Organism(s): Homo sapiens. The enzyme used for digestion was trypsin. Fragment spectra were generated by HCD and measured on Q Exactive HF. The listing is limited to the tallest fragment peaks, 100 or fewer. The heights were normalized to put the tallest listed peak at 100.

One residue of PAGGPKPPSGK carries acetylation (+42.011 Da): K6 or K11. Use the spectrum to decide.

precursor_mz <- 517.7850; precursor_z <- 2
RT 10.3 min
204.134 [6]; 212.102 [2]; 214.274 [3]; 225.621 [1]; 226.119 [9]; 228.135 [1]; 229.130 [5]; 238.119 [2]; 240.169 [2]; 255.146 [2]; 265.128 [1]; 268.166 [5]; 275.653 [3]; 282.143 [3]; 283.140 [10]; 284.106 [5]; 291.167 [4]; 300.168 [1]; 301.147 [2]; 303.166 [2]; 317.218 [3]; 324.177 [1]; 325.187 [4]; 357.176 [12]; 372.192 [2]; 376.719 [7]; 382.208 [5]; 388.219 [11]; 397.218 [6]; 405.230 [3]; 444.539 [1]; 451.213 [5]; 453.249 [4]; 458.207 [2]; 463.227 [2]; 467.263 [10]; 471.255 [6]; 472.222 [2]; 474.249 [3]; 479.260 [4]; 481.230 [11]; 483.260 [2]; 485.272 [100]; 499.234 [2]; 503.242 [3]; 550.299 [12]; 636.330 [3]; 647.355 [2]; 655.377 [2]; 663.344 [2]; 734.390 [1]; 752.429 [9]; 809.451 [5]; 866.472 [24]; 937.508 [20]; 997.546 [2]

K6 is the site: PAGGPK[Acetyl]PPSGK. The site that agrees with y4 at 388.219, y5 at 485.272 and b6 at 550.299 is K6 and not K11.

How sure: confident, 99%
Assigned peaks: y2 (204.134); internal GGP (212.102); b3 (226.119); internal PK[Acetyl]-CO (240.169); a4 (255.146); b4-H2O (265.128); internal PK[Acetyl] (268.166); b6^2+ (275.653); internal PPS (282.143); b4 (283.140); y3 (291.167); b7^2+ (324.177); internal GPK[Acetyl] (325.187); y7^2+ (376.719); internal GGPK[Acetyl] (382.208); y4 (388.219); y8^2+ (405.230); y5-H2O (467.263); y5 (485.272); b6 (550.299); b7 (647.355); y6 (655.377); y7 (752.429); y8 (809.451); y9 (866.472); y10 (937.508)